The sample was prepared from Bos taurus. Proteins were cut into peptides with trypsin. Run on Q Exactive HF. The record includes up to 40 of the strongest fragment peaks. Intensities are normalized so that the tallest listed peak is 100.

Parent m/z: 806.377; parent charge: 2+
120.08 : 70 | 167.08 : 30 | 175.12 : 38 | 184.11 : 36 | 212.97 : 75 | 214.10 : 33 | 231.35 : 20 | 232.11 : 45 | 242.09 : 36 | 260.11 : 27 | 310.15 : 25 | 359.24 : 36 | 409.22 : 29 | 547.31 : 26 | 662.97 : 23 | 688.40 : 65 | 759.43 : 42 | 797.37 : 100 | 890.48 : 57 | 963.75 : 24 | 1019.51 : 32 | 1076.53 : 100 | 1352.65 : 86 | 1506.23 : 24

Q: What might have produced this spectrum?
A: QMFEGEMASLEALR
Confidence: almost certain, 99%

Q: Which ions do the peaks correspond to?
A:
120.08  Imm-F
175.12  y1
232.11  a2
242.09  b2-H2O
260.11  b2
359.24  y3
688.40  y6
759.43  y7
797.37  prec-H2O^2
890.48  y8
1019.51  y9
1076.53  y10
1352.65  y12